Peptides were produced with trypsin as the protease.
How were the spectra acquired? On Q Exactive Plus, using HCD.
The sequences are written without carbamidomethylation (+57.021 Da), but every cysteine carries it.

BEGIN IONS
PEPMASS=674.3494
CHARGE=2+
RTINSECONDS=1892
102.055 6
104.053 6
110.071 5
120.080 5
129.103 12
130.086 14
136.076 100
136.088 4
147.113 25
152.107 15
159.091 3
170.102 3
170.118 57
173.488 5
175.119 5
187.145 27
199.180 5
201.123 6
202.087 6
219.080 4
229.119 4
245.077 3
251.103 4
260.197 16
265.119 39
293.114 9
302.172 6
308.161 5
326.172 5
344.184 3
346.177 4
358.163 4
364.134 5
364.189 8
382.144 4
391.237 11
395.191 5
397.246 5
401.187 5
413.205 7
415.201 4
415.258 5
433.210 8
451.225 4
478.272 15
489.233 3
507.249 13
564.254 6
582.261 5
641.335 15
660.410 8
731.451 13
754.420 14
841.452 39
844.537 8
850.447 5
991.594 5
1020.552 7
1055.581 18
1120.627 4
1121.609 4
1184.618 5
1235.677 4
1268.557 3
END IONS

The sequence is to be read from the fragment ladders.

The precursor m/z of 674.3494 at charge 2+ translates to a neutral mass of 1346.684 Da.

The y ions, taken from the C-terminus, build up from water plus a proton (19.018):
y1 147.113: +128.095 = K
y2 260.197: +113.084 = L/I
y3 391.237: +131.040 = M
y4 478.272: +87.035 = S
y5 641.335: +163.063 = Y
y6 754.420: +113.085 = L/I
y7 841.452: +87.032 = S
y ion 1055.581: +214.129 = a gap that could be L/I + T
y ion 1184.618: +129.037 = E
Last y ion to whole peptide (MH+): 163.07 = Y

The b-ion series, read from the N-terminus, with a start of 1.007 (one proton):
b2 293.114: +292.107 = a gap that could be E + Y
b ion 507.249: +214.135 = a gap that could be L/I + T

These steps get as far as YE<214.135>SLYSMLK, leaving the gaps open. Mass does not tell L from I, so L stands for either.

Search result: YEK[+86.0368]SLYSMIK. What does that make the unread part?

The gap of 214.135 is K[+86.0368], calculated 214.132.
Total: 1346.679 Da calculated, 1346.684 Da from the precursor.

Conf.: 0.90
What each peak is:
102.06 → immonium E
104.05 → immonium M
129.10 → y1-18
130.09 → y1-17
136.08 → immonium Y
147.11 → y1
201.12 → int. SL
219.08 → int. SM
251.10 → int. YS
260.20 → y2
265.12 → a2
293.11 → b2
302.17 → int. K[+86.0368]S
326.17 → int. EK[+86.0368]-18
344.18 → int. EK[+86.0368]
346.18 → int. SLY-18
364.13 → int. YSM-18
364.19 → int. SLY
382.14 → int. YSM
391.24 → y3
397.25 → int. K[+86.0368]SL-18
415.26 → int. K[+86.0368]SL
478.27 → y4
489.23 → b3-18
507.25 → b3
641.34 → y5
754.42 → y6
841.45 → y7
1055.58 → y8
1184.62 → y9